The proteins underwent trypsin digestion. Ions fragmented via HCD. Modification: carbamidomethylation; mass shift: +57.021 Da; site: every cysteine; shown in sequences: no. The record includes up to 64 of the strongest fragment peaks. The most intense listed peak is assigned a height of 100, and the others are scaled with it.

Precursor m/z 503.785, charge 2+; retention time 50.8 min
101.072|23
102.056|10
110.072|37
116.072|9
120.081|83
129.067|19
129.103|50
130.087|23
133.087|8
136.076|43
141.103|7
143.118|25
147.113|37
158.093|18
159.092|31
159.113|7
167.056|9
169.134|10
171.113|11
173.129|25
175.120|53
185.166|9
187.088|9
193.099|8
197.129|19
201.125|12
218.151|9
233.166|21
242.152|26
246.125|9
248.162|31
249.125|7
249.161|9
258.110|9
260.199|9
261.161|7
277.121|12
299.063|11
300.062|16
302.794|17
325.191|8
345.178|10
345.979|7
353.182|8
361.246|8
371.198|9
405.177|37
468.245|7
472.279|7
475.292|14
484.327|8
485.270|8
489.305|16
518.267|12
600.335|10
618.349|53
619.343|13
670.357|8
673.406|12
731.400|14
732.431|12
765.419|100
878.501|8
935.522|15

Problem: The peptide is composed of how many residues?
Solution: 9 residues in total.

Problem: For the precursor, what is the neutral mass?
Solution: M = (m/z − 1.00728) × 2 = 1005.555 Da.

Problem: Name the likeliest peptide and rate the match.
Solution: {"AGLFEQITK": "high, 99%"}

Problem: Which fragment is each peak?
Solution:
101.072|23 a2
102.056|10 immonium E
110.072|37 ?
116.072|9 ?
120.081|83 immonium F
129.067|19 b2
129.103|50 y1-H2O
130.087|23 y1-NH3
133.087|8 ?
136.076|43 ?
141.103|7 ?
143.118|25 ?
147.113|37 y1
158.093|18 ?
159.092|31 ?
159.113|7 ?
167.056|9 ?
169.134|10 ?
171.113|11 ?
173.129|25 ?
175.120|53 ?
185.166|9 ?
187.088|9 ?
193.099|8 ?
197.129|19 ?
201.125|12 ?
218.151|9 ?
233.166|21 ?
242.152|26 b3
246.125|9 ?
248.162|31 y2
249.125|7 ?
249.161|9 ?
258.110|9 ?
260.199|9 ?
261.161|7 ?
277.121|12 ?
299.063|11 ?
300.062|16 ?
302.794|17 ?
325.191|8 ?
345.178|10 ?
345.979|7 ?
353.182|8 ?
361.246|8 y3
371.198|9 ?
405.177|37 internal FEQ
468.245|7 ?
472.279|7 y4-NH3
475.292|14 ?
484.327|8 ?
485.270|8 ?
489.305|16 y4
518.267|12 b5
600.335|10 y5-H2O
618.349|53 y5
619.343|13 ?
670.357|8 ?
673.406|12 ?
731.400|14 ?
732.431|12 ?
765.419|100 y6
878.501|8 y7
935.522|15 y8

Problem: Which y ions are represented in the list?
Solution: y1, y2, y3, y4, y5, y6, y7 and y8.